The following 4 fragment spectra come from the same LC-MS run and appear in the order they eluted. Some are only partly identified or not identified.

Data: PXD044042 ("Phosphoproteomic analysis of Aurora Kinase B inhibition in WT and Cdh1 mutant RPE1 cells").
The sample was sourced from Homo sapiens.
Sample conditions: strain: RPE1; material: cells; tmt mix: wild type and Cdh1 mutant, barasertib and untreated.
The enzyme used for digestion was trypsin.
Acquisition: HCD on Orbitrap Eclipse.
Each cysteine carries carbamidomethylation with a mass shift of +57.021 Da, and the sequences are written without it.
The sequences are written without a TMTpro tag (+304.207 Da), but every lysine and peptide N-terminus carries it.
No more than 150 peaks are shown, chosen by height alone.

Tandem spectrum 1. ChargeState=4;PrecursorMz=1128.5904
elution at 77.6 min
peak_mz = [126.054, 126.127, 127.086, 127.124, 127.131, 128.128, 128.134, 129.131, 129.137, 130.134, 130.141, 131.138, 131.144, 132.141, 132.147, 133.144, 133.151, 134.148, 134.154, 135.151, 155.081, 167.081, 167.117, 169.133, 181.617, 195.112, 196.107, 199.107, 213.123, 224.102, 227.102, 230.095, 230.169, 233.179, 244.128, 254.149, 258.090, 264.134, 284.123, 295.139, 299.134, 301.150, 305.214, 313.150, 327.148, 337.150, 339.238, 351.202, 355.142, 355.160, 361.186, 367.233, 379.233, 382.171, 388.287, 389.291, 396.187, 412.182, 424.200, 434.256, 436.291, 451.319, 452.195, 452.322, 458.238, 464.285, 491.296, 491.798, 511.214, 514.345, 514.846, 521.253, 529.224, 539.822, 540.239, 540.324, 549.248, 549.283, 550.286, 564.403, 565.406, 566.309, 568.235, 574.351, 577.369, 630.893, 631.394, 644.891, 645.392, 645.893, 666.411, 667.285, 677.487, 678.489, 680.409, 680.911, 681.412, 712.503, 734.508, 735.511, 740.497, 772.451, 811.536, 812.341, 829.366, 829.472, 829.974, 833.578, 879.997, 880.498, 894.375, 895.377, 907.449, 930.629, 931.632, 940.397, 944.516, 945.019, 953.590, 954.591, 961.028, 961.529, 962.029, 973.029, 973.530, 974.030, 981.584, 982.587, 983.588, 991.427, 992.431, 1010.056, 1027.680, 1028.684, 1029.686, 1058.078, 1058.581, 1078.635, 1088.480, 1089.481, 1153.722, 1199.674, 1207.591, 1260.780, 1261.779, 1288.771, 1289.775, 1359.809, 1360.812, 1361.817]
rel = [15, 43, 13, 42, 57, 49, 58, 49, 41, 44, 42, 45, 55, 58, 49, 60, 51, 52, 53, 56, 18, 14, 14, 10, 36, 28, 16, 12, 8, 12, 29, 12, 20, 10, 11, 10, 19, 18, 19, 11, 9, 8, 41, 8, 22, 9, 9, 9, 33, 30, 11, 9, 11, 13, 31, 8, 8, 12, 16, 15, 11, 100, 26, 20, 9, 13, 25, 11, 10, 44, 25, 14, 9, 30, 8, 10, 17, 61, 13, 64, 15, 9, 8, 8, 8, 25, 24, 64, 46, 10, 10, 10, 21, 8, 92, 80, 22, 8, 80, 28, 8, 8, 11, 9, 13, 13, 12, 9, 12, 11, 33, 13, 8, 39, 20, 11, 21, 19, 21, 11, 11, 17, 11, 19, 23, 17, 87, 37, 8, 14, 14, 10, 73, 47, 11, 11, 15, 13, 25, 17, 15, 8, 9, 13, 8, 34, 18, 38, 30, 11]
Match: EDKPPLAPSGGTEGPEQPPPPCPSQTGS(+79.97)PPVGLIK
Probability: 0.95
Intensity explained: 82% | Bonds covered: 18 of 34 | Organism: Homo sapiens | Order not fixed by the main ion series: P5-L6, P8-S9, P15-S28
Ions assigned: 451.32 y1; 680.41 b7 2+; 981.58 b3; 680.91 b7 2+ iso1; 734.51 y4; 1027.68 y7; 644.89 b6 2+; 564.40 y2; 549.28 b2; 133.14 reporter; 132.14 reporter; 128.13 reporter; 127.13 reporter; 135.15 reporter; 131.14 reporter; 134.15 reporter; 134.15 reporter; 133.15 reporter; 129.13 reporter; 132.15 reporter; 128.13 reporter; 1028.68 y7 iso1; 645.39 DKP internal; 131.14 reporter; 514.35 y7 2+; 130.13 reporter; 126.13 reporter; 127.12 reporter; 130.14 reporter; 129.14 reporter; 305.21 intact tag; 930.63 y6; 1359.81 b7; 982.59 b3 iso1; 1288.77 b6; 355.14 PPC internal; 539.82 b4 2+; 355.16 PEQ internal; 1360.81 b7 iso1; 227.10 PE internal; 735.51 y4 iso1; 195.11 PP internal; 452.20 PPPC internal; 491.30 b3 2+; 514.85 y7 2+ iso1; 973.53 b14 2+ iso1; 681.41 b7 2+ iso2; 944.52 b13 2+; 953.59 a3; 677.49 y3; 452.32 y1 iso1; 931.63 y6 iso1; 973.03 b14 2+; 258.09 PC internal; 945.02 b13 2+ iso1; 284.12 EGP internal; 155.08 GP internal; 1289.78 b6 iso1; 961.53 y16-H3PO4 2+ iso1; 974.03 b14 2+ iso2; 549.25 PPPPC internal; 565.41 y2 iso1; 434.26 b1; 1153.72 y9-H3PO4; 1058.58 y18-H3PO4 2+ iso1; 167.12 PP-CO internal; 829.47 b11 2+; 1078.64 b4; 464.29 PPVGL internal; 550.29 b2 iso1; 1260.78 a6; 127.09 GP-CO internal; 880.00 b12 2+; 412.18 GPEQ internal; 230.10 PC-CO internal; 829.97 b11 2+ iso1; 199.11 PE-CO internal; 1029.69 y7 iso2; 954.59 a3 iso1; 962.03 y16-H3PO4 2+ iso2; 379.23 PPLA internal; 295.14 PSQ-H2O internal; 1361.82 b7 iso2; 880.50 b12 2+ iso1; 491.80 b3 2+ iso1; 1058.08 y18-H3PO4 2+; 961.03 y16-H3PO4 2+; 540.32 b4 2+ iso1; 254.15 PVG internal; 667.29 PPCPSQ internal; 833.58 y5; 367.23 PVGL internal; 299.13 PSGG internal; 529.22 PSGGTE internal; 351.20 PPVG internal; 337.15 PEQ-H2O internal; 678.49 y3 iso1; 577.37 y9-H3PO4 2+; 1261.78 a6 iso1; 313.15 PSQ internal; 740.50 KPPL internal; 983.59 b3 iso2; 772.45 b9 2+

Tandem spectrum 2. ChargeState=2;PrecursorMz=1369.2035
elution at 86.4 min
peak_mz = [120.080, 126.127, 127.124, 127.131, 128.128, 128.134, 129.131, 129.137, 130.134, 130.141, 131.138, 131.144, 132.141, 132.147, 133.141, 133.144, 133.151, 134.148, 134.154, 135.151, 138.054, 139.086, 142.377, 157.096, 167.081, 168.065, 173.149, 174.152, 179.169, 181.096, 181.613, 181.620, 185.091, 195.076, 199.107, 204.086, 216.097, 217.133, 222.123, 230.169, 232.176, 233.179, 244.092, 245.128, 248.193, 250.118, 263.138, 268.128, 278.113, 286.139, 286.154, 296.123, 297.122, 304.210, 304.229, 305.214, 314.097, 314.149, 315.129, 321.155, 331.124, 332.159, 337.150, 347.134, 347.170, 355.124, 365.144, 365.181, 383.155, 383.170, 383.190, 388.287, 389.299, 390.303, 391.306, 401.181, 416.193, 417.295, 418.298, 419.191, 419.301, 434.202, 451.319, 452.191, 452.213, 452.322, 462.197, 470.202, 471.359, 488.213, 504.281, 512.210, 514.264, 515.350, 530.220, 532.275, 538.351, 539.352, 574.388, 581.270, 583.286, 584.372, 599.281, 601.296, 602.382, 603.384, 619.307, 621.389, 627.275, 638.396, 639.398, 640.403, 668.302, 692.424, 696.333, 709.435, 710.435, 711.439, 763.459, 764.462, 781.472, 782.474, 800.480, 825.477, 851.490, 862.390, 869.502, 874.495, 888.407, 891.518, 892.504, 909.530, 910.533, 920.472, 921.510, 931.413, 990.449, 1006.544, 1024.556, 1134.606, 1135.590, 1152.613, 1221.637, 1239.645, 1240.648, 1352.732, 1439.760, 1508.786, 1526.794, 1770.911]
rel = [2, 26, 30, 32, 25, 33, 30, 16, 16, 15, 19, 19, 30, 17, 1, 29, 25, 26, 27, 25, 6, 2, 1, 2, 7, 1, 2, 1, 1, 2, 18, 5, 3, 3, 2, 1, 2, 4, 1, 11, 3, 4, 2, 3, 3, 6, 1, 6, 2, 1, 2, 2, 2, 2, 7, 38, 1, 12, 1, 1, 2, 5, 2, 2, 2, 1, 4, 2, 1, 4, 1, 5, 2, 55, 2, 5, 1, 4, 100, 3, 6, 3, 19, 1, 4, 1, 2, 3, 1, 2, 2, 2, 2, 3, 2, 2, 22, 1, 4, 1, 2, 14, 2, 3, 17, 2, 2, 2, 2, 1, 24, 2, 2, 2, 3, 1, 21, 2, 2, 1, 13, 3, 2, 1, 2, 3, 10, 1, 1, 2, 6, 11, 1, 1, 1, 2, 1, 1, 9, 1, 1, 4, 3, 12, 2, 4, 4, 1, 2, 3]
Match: LPSPTS(+79.97)PFSSLSQDQAATSK
Probability: 0.98
Intensity explained: 84% | Bonds covered: 17 of 19 | Organism: Homo sapiens | Order not fixed by the main ion series: P4-T5, P7-F8
Ions assigned: 418.30 b1; 390.30 a1; 305.21 intact tag; 128.13 reporter; 127.13 reporter; 132.14 reporter; 127.12 reporter; 129.13 reporter; 133.14 reporter; 134.15 reporter; 126.13 reporter; 134.15 reporter; 128.13 reporter; 133.15 reporter; 135.15 reporter; 639.40 y3; 538.35 y2; 710.44 y4; 131.14 reporter; 451.32 y1; 131.14 reporter; 132.15 reporter; 602.38 b3; 129.14 reporter; 130.13 reporter; 130.14 reporter; 584.37 b3-H2O; 781.47 y5; 314.15 PFS-H2O internal; 1239.65 y9; 909.53 y6; 869.50 b6-H3PO4; 1024.56 y7; 167.08 PS-H2O internal; 892.50 y6-NH3; 419.30 b1 iso1; 268.13 SPT-H2O internal; 332.16 PFS internal; 574.39 a3; 217.13 PF-CO internal; 1152.61 y8; 1439.76 y11; 1352.73 y10; 245.13 PF internal; 782.47 y5 iso1; 419.19 PFSS internal; 1770.91 y14; 185.09 PS internal; 515.35 b2; 1221.64 y9-H2O; 891.52 y6-H2O; 1526.79 y12; 244.09 QD internal; 331.12 SQD internal; 800.48 b5; 711.44 y4 iso1; 216.10 SQ internal; 391.31 a1 iso1; 532.28 PFSSL internal; 1240.65 y9 iso1; 621.39 y3-H2O; 619.31 PFSSLS internal; 640.40 y3 iso1; 763.46 y5-H2O; 157.10 PS-CO internal; 199.11 PT internal; 181.10 PT-H2O internal; 120.08 immonium F; 692.42 y4-H2O; 603.38 b3 iso1; 452.32 y1 iso1; 539.35 y2 iso1; 764.46 y5-H2O iso1; 1006.54 y7-H2O; 315.13 DQA internal; 286.14 SPT internal; 920.47 y15-H3PO4 2+; 910.53 y6 iso1; 1134.61 y8-H2O; 1508.79 y12-H2O; 1135.59 y8-NH3; 133.14 reporter; 383.19 PSPT internal

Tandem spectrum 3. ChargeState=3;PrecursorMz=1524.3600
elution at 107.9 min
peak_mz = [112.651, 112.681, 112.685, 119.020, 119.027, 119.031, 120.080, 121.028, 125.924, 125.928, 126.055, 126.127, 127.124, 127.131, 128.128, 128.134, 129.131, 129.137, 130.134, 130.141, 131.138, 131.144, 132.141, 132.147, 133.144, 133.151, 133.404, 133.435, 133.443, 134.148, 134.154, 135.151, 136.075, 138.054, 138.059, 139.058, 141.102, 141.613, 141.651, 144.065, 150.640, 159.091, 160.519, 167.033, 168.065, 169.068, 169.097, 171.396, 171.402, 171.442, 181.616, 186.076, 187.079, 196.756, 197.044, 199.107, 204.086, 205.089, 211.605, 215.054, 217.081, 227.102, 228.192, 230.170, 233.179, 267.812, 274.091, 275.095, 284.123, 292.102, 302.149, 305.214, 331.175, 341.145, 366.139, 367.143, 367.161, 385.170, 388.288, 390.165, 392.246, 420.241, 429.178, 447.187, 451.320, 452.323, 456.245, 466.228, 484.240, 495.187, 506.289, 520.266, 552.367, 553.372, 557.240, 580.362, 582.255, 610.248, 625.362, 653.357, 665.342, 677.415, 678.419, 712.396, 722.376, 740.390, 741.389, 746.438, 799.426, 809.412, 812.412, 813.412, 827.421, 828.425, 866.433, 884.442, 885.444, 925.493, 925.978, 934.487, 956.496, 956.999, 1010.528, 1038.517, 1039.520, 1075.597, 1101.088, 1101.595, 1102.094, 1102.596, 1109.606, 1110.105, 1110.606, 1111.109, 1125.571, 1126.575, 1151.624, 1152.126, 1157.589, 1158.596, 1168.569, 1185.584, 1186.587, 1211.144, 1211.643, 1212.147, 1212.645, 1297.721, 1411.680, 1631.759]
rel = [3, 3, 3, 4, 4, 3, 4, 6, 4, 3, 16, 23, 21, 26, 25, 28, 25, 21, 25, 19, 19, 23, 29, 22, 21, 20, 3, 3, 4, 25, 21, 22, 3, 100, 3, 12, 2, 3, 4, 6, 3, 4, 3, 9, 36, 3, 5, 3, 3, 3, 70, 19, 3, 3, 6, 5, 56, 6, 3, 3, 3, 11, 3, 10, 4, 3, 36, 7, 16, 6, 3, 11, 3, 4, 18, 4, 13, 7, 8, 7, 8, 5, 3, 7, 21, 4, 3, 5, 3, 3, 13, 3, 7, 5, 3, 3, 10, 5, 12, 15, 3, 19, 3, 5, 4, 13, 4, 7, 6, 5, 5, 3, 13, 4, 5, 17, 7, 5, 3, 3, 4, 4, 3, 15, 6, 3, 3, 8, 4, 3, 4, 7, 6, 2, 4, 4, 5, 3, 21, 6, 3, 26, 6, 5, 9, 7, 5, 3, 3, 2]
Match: SNFSSGPGFPEYGYPADTVWPAMEQVSSRPT(+79.97)S(+79.97)PEK
Probability: 0.25
Lower-ranked matches: SNFSSGPGFPEYGYPADTVWPAMEQVS(+79.97)SRPTS(+79.97)PEK (0.20); SNFSSGPGFPEYGYPADTVWPAMEQVSS(+79.97)RPTS(+79.97)PEK (0.15); SNFSSGPGFPEYGY(+79.97)PADTVWPAMEQVSSRPTS(+79.97)PEK (0.10)
The doubt is over which residue is modified.
Ions assigned, assuming the first: 132.14 reporter; 128.13 reporter; 127.13 reporter; 1185.58 b9; 129.13 reporter; 134.15 reporter; 128.13 reporter; 130.13 reporter; 126.13 reporter; 131.14 reporter; 132.15 reporter; 135.15 reporter; 1157.59 a9; 451.32 y1; 129.14 reporter; 133.14 reporter; 127.12 reporter; 134.15 reporter; 133.15 reporter; 130.14 reporter; 131.14 reporter; 677.42 y3; 884.44 b6; 284.12 PAD internal; 653.36 b3; 1038.52 b8; 740.39 b4; 506.29 b2; 827.42 b5; 625.36 a3; 305.21 intact tag; 392.25 b1; 447.19 PEYG internal; 385.17 PADT internal; 390.17 PEY internal; 746.44 y4-H3PO4; 885.44 b6 iso1; 1186.59 b9 iso1; 1158.60 a9 iso1; 1039.52 b8 iso1; 799.43 a5; 866.43 b6-H2O; 712.40 a4; 809.41 b5-H2O; 610.25 PEYGY internal; 828.43 b5 iso1; 120.08 immonium F; 722.38 b4-H2O; 452.32 y1 iso1; 741.39 b4 iso1; 159.09 immonium W; 429.18 PAME internal; 557.24 PAMEQ internal; 1411.68 b11; 484.24 PADTV internal; 678.42 y3 iso1; 1010.53 a8; 580.36 y2; 1168.57 b9-NH3; 136.08 immonium Y; 302.15 PGF internal; 1631.76 b13

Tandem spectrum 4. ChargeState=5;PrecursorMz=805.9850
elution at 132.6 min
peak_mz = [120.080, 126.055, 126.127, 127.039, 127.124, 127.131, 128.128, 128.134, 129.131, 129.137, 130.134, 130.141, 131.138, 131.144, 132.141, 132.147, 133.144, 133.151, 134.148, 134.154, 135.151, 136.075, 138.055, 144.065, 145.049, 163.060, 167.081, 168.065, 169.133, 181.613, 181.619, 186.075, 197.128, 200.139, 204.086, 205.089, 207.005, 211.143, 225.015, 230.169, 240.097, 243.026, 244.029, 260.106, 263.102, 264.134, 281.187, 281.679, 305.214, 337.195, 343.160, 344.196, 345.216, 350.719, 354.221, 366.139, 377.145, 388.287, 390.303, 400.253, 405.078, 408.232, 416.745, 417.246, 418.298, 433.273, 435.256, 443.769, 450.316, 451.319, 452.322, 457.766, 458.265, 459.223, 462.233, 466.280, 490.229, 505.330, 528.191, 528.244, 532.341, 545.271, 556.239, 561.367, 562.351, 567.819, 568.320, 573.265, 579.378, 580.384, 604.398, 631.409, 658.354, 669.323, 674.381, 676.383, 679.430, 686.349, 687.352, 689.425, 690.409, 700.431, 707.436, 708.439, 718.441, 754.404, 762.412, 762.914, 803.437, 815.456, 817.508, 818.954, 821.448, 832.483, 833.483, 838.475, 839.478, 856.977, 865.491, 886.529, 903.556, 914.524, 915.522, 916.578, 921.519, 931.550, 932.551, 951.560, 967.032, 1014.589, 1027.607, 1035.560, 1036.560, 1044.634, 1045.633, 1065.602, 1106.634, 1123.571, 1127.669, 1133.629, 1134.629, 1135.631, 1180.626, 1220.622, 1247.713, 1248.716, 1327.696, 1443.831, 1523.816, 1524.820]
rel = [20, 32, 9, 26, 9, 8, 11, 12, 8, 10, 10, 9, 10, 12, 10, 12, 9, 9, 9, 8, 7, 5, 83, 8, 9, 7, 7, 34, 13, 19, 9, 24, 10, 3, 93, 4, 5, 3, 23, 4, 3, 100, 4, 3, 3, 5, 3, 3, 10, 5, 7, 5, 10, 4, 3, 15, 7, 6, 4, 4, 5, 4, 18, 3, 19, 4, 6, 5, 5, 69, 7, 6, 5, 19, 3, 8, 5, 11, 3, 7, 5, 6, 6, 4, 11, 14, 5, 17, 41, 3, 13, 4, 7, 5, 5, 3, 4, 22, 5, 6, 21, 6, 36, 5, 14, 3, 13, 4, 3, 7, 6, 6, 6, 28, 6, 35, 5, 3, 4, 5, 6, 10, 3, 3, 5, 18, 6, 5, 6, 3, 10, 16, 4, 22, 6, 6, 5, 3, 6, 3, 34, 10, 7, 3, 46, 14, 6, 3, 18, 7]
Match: QVVSVVQDEEVGLPFEAS(+79.97)PES(+79.97)PPPASPDGVTEIR
Probability: 0.25
Lower-ranked matches: QVVSVVQDEEVGLPFEASPES(+79.97)PPPAS(+79.97)PDGVTEIR (0.20); QVVSVVQDEEVGLPFEAS(+79.97)PESPPPAS(+79.97)PDGVTEIR (0.10)
The doubt is over which residue is modified.
Ions assigned, assuming the first: 1044.63 b7; 120.08 immonium F; 718.44 b4; 132.15 reporter; 128.13 reporter; 131.14 reporter; 128.13 reporter; 131.14 reporter; 1027.61 b7-NH3; 132.14 reporter; 130.13 reporter; 305.21 intact tag; 129.14 reporter; 133.14 reporter; 126.13 reporter; 127.12 reporter; 130.14 reporter; 133.15 reporter; 134.15 reporter; 129.13 reporter; 134.15 reporter; 127.13 reporter; 135.15 reporter; 817.51 b5; 1045.63 b7 iso1; 700.43 b4-H2O; 532.34 b2; 674.38 y6; 433.27 b1; 631.41 b3; 1220.62 y12-H2O; 1123.57 y11-H2O; 916.58 b6